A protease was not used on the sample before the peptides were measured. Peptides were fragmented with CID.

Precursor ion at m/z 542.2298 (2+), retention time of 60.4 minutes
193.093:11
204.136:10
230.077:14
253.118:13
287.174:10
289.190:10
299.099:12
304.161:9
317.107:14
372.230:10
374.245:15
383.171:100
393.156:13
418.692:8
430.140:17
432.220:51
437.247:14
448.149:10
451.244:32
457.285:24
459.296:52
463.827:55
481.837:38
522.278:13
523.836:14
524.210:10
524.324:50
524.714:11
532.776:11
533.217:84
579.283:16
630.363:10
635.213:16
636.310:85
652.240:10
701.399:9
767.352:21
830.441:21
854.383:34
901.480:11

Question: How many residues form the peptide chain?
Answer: Length: 10 residues.

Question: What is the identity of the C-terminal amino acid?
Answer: Arginine, symbol R.

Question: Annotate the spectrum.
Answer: y2 +ER at 304.161 | y4 +GA at 432.220 | y5 +F at 579.283 | y6 +G at 636.310 | y7 +M at 767.352 | y8 +S at 854.383 | b2 +DN at 230.077 | b3 +S at 317.107 | b4 +M at 448.149 | b6 +GF at 652.240 | y8-H2O 2+ at 418.692 | b3-H2O at 299.099 | b4-H2O at 430.140 | b6-NH3 at 635.213 | prec-H2O 2+ at 533.217 | internal MGFG at 393.156

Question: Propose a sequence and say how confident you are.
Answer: DNSMGFGAER
Posterior probability: 99%
Alternatives: nothing close
Likely also present: KMKEIAEAY, charge 2, m/z 541.78; its peaks: y2 at 253.118 | b5 at 630.363 | b6 at 701.399 | b7 at 830.441 | b8 at 901.480